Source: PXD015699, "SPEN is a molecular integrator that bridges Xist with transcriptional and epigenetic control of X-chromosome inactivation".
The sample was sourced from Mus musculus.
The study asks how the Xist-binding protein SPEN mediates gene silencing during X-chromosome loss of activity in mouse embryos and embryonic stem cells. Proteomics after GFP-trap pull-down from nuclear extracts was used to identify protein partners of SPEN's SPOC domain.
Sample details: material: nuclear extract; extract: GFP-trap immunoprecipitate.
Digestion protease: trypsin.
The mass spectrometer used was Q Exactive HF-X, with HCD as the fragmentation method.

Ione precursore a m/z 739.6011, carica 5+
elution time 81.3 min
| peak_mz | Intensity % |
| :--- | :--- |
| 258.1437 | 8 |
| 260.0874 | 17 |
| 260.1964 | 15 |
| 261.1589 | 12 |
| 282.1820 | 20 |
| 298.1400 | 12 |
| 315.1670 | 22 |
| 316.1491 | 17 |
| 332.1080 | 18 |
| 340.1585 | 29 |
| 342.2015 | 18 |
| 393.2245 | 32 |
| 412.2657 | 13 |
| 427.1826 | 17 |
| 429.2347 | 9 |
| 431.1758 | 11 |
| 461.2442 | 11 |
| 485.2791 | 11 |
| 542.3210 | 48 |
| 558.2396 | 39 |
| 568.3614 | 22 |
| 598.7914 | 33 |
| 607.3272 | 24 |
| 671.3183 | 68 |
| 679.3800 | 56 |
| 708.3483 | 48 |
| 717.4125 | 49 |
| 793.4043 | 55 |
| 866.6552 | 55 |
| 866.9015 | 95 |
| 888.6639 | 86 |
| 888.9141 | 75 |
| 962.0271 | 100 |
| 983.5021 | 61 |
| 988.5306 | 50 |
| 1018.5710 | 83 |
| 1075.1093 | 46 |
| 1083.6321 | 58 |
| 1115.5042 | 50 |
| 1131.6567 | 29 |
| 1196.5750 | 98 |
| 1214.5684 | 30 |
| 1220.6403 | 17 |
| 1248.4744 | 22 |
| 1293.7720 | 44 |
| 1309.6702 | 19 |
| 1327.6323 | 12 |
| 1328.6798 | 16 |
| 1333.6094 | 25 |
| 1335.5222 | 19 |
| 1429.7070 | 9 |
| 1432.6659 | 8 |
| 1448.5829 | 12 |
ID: AFPGGQSMILDSEVLLIDNNTGKPLPFGTLGVHKK - 90%
Formula: C167H269N43O49S
Calculated monoisotopic mass: 3692.9600 Da
Matched intensity: 34%
Bond coverage: 9 of 34
Species: Mus musculus
Residues whose order the peaks leave open: A1-E13, D18-K23, P24-L25, P26-L30, G31-V32, H33-K35
Peak assignments:
298.1400 → int(LDS-H2O)
316.1491 → int(LDS)
332.1080 → int(DSE)
342.2015 → int(ILD)
412.2657 → y3
429.2347 → int(ILDS)
431.1758 → int(DSEV)
485.2791 → y9-NH3++
542.3210 → y10++
568.3614 → y5
679.3800 → y19+++
962.0271 → y18++
1018.5710 → y19++
1075.1093 → y20++
1083.6321 → y10
1131.6567 → y21++
1293.7720 → y12
1333.6094 → b13
1432.6659 → b14